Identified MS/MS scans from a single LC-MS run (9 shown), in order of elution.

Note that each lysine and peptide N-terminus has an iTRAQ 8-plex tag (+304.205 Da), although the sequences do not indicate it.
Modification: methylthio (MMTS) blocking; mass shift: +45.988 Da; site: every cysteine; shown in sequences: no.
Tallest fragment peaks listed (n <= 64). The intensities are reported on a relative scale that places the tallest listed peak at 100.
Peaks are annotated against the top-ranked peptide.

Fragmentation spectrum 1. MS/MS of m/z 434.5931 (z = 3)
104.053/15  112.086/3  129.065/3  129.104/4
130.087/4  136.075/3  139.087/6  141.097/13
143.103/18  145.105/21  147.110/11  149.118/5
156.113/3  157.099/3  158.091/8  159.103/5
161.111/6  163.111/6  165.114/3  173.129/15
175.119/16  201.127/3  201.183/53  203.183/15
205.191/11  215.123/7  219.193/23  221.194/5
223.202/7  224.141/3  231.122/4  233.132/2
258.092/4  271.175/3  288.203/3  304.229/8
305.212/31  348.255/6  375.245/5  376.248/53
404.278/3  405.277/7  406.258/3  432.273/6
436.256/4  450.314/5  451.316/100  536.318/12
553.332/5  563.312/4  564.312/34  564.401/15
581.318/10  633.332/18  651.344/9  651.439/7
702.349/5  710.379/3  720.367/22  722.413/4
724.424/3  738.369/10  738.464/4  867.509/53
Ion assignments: 451.316 [y1], 564.401 [y2], 651.439 [y3], 738.464 [y4], 376.248 [b1], 564.312 [b3], 651.344 [b4], 738.369 [b5], 633.332 [b4-H2O], 720.367 [b5-H2O], 348.255 [a1], 405.277 [a2], 536.318 [a3], 710.379 [a5], 104.053 [immonium M], 305.212 [whole tag]
Candidates:
1. AGMSSLK	99%
Monoisotopic mass: 1300.7634 Da; Precursor mass error: -4.6 ppm; Share of listed intensity explained: 45%; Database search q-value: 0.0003; Order not fixed by the main ion series: G2-M3

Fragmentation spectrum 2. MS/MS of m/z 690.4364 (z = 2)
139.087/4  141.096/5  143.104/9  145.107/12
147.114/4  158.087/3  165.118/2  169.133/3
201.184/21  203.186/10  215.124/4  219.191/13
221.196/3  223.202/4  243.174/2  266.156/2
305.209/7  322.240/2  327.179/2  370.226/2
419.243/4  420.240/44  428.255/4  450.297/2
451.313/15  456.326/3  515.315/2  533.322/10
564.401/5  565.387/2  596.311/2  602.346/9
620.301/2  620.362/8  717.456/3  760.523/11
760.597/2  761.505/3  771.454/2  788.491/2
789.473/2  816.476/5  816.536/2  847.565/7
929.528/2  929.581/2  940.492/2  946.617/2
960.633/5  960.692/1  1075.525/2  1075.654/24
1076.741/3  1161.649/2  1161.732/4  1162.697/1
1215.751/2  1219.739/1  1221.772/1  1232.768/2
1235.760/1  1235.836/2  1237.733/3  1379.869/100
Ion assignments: 451.313 [y1], 564.401 [y2], 760.523 [y4], 960.633 [y6], 420.240 [b1], 533.322 [b2], 620.362 [b3], 816.476 [b5], 515.315 [b2-H2O], 602.346 [b3-H2O], 1379.869 [precursor]
Candidates:
1. DISPVLK	90%
2. DLSPVLK	5%
Monoisotopic mass: 1378.8645 Da; Precursor mass error: -4.5 ppm; Share of listed intensity explained: 50%; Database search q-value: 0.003; Order not fixed by the main ion series: P4-V5

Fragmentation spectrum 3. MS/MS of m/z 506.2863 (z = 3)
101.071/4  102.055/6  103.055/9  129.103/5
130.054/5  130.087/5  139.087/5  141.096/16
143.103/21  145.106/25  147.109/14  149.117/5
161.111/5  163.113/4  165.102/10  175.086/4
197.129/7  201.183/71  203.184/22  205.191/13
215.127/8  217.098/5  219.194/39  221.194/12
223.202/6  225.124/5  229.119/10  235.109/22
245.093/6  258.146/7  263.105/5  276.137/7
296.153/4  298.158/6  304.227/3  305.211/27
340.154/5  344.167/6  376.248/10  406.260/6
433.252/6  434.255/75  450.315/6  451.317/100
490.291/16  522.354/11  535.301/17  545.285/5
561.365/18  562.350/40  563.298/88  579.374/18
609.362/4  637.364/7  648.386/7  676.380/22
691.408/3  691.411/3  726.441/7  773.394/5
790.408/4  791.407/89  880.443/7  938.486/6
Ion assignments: 451.317 [y1], 579.374 [y2], 726.441 [y3], 434.255 [b1], 563.298 [b2], 676.380 [b3], 791.407 [b4], 561.365 [y2-H2O], 562.350 [y2-NH3], 545.285 [b2-H2O], 773.394 [b4-H2O], 406.260 [a1], 535.301 [a2], 648.386 [a3], 229.119 [internal LD], 101.071 [immonium Q], 102.055 [immonium E], 305.211 [whole tag]
Candidates:
1. EELDFQK	99%
Monoisotopic mass: 1515.8394 Da; Precursor mass error: -1.6 ppm; Share of listed intensity explained: 53%; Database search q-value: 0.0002; Protein match: Prelamin-A/C (LMNA, P02545); Protein's organism: Homo sapiens; Order not fixed by the main ion series: none

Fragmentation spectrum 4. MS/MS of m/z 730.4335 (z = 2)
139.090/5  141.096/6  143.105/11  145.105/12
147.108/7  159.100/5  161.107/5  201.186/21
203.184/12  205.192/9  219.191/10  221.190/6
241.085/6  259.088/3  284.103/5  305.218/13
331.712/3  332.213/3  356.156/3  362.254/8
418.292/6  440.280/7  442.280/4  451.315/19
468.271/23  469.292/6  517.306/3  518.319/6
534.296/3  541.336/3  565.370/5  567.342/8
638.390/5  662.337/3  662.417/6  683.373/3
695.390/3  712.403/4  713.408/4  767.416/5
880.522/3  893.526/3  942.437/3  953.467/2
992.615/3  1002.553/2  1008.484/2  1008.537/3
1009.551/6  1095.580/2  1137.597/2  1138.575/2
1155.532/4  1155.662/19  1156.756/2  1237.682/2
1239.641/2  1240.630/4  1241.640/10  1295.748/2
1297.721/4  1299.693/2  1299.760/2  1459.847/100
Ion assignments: 451.315 [y1], 893.526 [y5], 468.271 [b1], 567.342 [b2], 638.390 [b3], 767.416 [b4], 880.522 [b5], 1009.551 [b6], 440.280 [a1]
Candidates:
1. YVAEIEK	98%
Monoisotopic mass: 1458.8544 Da; Precursor mass error: -1.3 ppm; Share of listed intensity explained: 17%; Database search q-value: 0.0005; Protein match: Proteasome subunit alpha type-7 (PSMA7, O14818); Protein's organism: Homo sapiens; Order not fixed by the main ion series: none

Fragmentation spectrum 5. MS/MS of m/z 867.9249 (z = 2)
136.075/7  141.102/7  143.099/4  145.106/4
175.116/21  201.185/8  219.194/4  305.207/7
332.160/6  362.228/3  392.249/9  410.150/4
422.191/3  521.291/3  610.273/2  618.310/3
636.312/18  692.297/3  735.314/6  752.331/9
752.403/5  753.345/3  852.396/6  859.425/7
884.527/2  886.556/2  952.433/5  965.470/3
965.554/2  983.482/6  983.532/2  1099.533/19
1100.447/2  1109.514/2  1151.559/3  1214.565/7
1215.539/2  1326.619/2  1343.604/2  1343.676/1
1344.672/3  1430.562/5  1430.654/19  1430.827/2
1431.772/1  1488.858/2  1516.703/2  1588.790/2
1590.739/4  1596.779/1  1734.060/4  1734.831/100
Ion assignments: 175.116 [y1], 752.331 [y6], 1099.533 [y9], 1214.565 [y10], 1343.604 [y11], 392.249 [b1], 521.291 [b2], 636.312 [b3], 983.482 [b6], 735.314 [y6-NH3], 618.310 [b3-H2O], 852.396 [b5-H2O], 965.470 [b6-H2O], 859.425 [precursor-NH3++], 136.075 [immonium Y]
Candidates:
1. SEDFSLPAYMDR	90%
Monoisotopic mass: 1733.8237 Da; Precursor mass error: +6.6 ppm; Share of listed intensity explained: 35%; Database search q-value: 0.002; Protein match: Cytochrome c oxidase subunit 4 isoform 1, mitochondrial (COX4I1, P13073); Protein's organism: Homo sapiens; Order not fixed by the main ion series: F4-L6, P7-D11

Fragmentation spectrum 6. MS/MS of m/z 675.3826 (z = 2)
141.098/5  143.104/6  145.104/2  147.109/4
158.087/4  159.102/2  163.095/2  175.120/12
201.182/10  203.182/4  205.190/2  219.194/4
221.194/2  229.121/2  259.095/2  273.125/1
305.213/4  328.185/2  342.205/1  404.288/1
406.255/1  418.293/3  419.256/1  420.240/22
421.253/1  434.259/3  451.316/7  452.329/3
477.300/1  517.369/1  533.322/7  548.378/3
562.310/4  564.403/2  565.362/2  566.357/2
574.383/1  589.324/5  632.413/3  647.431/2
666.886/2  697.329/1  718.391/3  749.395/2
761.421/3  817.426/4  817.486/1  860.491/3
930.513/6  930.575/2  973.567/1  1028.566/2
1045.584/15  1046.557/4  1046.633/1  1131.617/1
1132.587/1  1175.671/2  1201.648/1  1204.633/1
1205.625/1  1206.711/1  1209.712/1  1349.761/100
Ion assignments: 175.120 [y1], 589.324 [y5], 817.426 [y7], 930.513 [y8], 420.240 [b1], 533.322 [b2], 761.421 [b4], 860.491 [b5], 973.567 [b6]
Candidates:
1. DIVEVLSDR	95%
Monoisotopic mass: 1348.7505 Da; Precursor mass error: +0.1 ppm; Share of listed intensity explained: 20%; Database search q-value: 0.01; Protein match: UDP-glucuronosyltransferase 1A6 (UGT1A6, P19224); Protein's organism: Homo sapiens; Order not fixed by the main ion series: V3-E4, S7-D8

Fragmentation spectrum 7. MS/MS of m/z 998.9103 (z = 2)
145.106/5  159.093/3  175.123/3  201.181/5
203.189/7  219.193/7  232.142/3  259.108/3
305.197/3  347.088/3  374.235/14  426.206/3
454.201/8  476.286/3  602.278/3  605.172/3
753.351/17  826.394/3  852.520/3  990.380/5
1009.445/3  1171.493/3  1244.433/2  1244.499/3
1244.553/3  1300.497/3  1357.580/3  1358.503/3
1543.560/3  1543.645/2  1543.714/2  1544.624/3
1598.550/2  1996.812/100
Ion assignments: 175.123 [y1], 476.286 [y4], 753.351 [y6], 1171.493 [y10], 1300.497 [y11], 1543.645 [y13], 454.201 [b1], 1244.499 [b8], 990.380 [precursor-NH3++], 159.093 [immonium W]
Candidates:
1. CWGESSEDCQSLTR	90%
Monoisotopic mass: 1995.8102 Da; Precursor mass error: -2.1 ppm; Share of listed intensity explained: 21%; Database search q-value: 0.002; Protein match: Receptor tyrosine-protein kinase erbB-2 (ERBB2, P04626); Protein's organism: Homo sapiens; Order not fixed by the main ion series: W2-G3, S5-D8, C9-Q10, S11-T13

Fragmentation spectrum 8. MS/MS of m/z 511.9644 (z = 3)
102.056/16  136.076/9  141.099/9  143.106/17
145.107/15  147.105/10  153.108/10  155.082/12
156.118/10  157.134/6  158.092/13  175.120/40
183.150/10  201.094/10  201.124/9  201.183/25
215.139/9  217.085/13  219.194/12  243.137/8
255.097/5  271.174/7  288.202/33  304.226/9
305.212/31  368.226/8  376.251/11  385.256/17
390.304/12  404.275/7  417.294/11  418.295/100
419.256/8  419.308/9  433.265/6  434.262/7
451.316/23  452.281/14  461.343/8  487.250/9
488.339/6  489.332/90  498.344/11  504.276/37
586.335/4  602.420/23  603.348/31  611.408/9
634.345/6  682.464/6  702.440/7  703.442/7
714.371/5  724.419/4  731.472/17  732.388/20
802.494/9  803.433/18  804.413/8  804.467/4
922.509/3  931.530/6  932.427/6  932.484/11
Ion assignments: 175.120 [y1], 288.202 [y2], 504.276 [y4], 603.348 [y5], 732.388 [y6], 803.433 [y7], 932.484 [y8], 418.295 [b1], 489.332 [b2], 602.420 [b3], 731.472 [b4], 802.494 [b5], 931.530 [b6], 158.092 [y1-NH3], 271.174 [y2-NH3], 487.250 [y4-NH3], 714.371 [y6-H2O], 390.304 [a1], 461.343 [a2], 102.056 [immonium E], 305.212 [whole tag]
Candidates:
1. LALEAEVSELR	99%
Monoisotopic mass: 1532.8717 Da; Precursor mass error: -0.2 ppm; Share of listed intensity explained: 57%; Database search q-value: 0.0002; Protein match: Myosin-14 (MYH14, Q7Z406); Protein's organism: Homo sapiens; Order not fixed by the main ion series: S8-E9

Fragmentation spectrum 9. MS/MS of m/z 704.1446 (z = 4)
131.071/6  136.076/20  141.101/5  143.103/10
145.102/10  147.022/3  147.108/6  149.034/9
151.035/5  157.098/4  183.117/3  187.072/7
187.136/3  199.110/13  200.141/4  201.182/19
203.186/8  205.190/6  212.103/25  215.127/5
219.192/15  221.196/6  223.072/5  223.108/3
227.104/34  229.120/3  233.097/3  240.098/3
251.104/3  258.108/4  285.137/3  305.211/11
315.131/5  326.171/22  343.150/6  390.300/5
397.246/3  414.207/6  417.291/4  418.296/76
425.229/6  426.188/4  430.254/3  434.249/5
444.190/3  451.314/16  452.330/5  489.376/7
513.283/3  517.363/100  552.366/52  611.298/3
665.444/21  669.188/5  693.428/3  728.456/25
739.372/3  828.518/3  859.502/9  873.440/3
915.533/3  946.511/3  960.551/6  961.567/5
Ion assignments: 451.314 [y1], 552.366 [y2], 665.444 [y3], 828.518 [y4], 915.533 [y5], 418.296 [b1], 517.363 [b2], 728.456 [b4], 859.502 [b5], 960.551 [b6], 390.300 [a1], 489.376 [a2], 157.098 [internal VG], 187.072 [internal GE], 212.103 [internal PN], 223.108 [internal SY-CO], 227.104 [internal PE], 233.097 [internal MT], 240.098 [internal EQ-H2O], 251.104 [internal SY], 258.108 [internal EQ], 315.131 [internal GEQ], 326.171 [internal PEV], 444.190 [internal PNMT], 611.298 [internal PEVVGE], 136.076 [immonium Y], 305.211 [whole tag]
Candidates:
1. LVPNMTPEVVGEQVTSYLTK	99%
Monoisotopic mass: 2812.5506 Da; Precursor mass error: -0.5 ppm; Share of listed intensity explained: 69%; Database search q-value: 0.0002; Protein match: Cytosolic non-specific dipeptidase (CNDP2, Q96KP4); Protein's organism: Homo sapiens; Order not fixed by the main ion series: P3-N4, P7-T15

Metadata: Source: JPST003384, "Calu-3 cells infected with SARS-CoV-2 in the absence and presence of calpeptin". Organism: Homo sapiens. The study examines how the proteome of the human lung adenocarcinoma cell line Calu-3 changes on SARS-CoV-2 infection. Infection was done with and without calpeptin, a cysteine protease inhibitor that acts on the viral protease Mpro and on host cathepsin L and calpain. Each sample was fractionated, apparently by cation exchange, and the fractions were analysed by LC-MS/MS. Conditions of this sample: strain: Calu-3; material: cells. Protease for the digest: trypsin. Spectrometer: TripleTOF 5600.